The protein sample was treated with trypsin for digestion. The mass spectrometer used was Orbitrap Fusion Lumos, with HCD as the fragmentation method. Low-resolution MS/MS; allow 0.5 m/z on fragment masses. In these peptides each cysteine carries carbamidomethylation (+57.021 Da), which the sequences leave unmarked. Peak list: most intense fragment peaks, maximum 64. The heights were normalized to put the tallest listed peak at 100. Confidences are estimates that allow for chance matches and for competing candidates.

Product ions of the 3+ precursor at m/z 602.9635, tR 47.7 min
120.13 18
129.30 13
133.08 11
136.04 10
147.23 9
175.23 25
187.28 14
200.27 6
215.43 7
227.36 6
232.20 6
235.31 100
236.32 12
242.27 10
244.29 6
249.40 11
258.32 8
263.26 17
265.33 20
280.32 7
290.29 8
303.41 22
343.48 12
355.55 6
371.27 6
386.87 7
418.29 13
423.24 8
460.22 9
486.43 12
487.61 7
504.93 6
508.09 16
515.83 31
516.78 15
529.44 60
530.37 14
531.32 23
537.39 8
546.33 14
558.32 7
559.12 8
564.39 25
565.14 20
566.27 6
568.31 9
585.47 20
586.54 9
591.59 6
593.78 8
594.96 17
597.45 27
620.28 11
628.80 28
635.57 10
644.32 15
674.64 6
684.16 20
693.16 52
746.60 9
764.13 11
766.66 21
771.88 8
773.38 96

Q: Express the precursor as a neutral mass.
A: With 1.00728 as the proton mass, (m/z − 1.00728) × 3 = 1805.869 Da.

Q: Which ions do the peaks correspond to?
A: {"y1 +R": 175.23, "y2 +K": 303.41, "y4 +PE": 529.44, "y4++": 265.33, "y5 +D": 644.32, "y6++ +K": 386.87, "y8++ +LE": 508.09, "y9++ +L": 564.39, "y10++ +Q": 628.80, "y11++ +E": 693.16, "y12++ +C": 773.38, "y12+++": 515.83, "b2 +DF": 263.26, "b3 +C": 423.24, "a2": 235.31, "Imm-F": 120.13, "y4 isotope": 530.37}

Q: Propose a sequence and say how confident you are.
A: DFCEQLLEKDPEKR [99%]

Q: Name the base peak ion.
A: m/z 235.31 is labelled a2, which refers to the first 2 residues (DF), charge 1+, minus CO.

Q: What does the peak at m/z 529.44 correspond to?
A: Assignment for m/z 529.44: y4, i.e. the last 4 residues (PEKR), charge 1+.